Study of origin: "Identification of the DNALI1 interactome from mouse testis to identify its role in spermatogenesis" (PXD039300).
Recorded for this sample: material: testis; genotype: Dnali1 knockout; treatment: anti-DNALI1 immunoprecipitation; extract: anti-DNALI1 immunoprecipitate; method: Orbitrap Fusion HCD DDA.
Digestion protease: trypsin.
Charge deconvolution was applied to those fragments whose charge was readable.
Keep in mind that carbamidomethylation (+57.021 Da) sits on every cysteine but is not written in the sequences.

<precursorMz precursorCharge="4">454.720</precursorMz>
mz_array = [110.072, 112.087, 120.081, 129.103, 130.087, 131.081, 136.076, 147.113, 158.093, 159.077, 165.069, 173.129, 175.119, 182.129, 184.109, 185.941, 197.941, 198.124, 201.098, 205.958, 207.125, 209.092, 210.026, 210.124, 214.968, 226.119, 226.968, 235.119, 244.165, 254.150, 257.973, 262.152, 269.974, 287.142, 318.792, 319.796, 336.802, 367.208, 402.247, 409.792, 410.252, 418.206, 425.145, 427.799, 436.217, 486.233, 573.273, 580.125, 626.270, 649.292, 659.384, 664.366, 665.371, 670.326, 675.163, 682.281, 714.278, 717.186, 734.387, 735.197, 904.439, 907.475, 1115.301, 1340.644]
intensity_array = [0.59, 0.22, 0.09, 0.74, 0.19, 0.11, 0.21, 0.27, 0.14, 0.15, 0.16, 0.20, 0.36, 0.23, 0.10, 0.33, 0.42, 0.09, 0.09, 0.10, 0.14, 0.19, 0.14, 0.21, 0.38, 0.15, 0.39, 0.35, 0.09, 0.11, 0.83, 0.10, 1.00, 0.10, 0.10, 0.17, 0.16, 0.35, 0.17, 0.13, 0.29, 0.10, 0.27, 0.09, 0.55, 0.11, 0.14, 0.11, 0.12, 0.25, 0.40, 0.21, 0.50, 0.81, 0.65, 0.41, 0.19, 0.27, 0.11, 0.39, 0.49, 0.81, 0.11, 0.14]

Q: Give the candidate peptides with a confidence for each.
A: M(ox)QSLPTTHPHPHSSSR (0.95)

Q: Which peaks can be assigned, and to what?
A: [(670.326, "y6"), (110.072, "Imm-H"), (436.217, "y4"), (904.439, "y8"), (175.119, "y1"), (112.087, "Imm-R-NH3"), (573.273, "b5"), (1340.644, "y12"), (158.093, "y1-NH3"), (418.206, "y4-H2O"), (262.152, "y2"), (287.142, "y5^2")]

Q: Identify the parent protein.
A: Nuclear transition protein 2 (Tnp2, P11378), residues 5 to 20.

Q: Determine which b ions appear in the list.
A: b5.

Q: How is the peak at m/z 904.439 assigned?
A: You are looking at y8 at m/z 904.439, which corresponds to the last 8 residues (PHPHSSSR), charge 1+.

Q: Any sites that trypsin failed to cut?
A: No missed cleavages.